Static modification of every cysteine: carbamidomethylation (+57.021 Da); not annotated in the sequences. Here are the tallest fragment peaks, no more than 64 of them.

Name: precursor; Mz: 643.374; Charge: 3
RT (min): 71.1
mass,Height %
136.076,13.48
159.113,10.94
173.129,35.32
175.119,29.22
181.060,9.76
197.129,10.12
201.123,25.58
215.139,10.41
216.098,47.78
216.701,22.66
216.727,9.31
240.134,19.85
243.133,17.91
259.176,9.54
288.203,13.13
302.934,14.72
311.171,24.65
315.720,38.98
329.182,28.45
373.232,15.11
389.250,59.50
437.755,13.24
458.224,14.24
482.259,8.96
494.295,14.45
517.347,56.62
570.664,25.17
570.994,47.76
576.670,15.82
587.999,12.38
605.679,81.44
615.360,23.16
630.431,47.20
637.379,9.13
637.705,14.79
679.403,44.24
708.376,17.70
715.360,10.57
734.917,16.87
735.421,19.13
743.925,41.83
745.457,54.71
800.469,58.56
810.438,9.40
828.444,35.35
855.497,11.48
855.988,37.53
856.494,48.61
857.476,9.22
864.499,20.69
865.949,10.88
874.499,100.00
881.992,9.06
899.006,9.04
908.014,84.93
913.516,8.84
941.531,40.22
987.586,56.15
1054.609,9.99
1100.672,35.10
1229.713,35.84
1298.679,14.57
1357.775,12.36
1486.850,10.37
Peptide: ISQLEKELIEDLKTLR
Confidence: 0.99
Formula: C85H150N22O28; Calculated mass: 1927.0990 Da; Share of listed intensity explained: 84%; Bonds covered: 15 of 15; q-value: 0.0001; Protein: MAX gene-associated protein (MGA, Q8IWI9); Precursor neutral mass: 1927.100 Da
Peak identities: 173.129: a2, 175.119: y1, 197.129: int TL-H2O, 201.123: b2, 215.139: int TL, 216.098: int SQ, 243.133: int LE, 259.176: y4 2+, 288.203: y2, 311.171: b3-H2O, 315.720: y5 2+, 329.182: b3, 373.232: y6 2+, 389.250: y3, 437.755: y7 2+, 458.224: int SQLE, 494.295: y8 2+, 517.347: y4, 576.670: y14 3+, 605.679: y15 3+, 615.360: y10 2+, 630.431: y5, 637.705: precursor-NH3 3+, 679.403: y11 2+, 734.917: y12-H2O 2+, 735.421: y12-NH3 2+, 743.925: y12 2+, 745.457: y6, 800.469: y13 2+, 810.438: b7-H2O, 828.444: b7, 855.497: y14-H2O 2+, 855.988: y14-NH3 2+, 856.494: y7-H2O, 857.476: y7-NH3, 864.499: y14 2+, 874.499: y7, 899.006: y15-H2O 2+, 908.014: y15 2+, 941.531: b8, 987.586: y8, 1054.609: b9, 1100.672: y9, 1229.713: y10, 1298.679: b11, 1486.850: y12

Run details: Material from Homo sapiens was analysed. Whole cell NP-40 extracts; FLAG M2 agarose immunoprecipitation; on-bead trypsin digestion after reduction/alkylation; nanoLC C18 25 cm, 50-min gradient; Q Exactive HF data-dependent top10 acquisition, label free. Sample details: strain: HEK293; material: cells; extract: FLAG immunoprecipitation. Proteins were subjected to digestion with trypsin. Spectra from Q Exactive HF, fragmentation method HCD.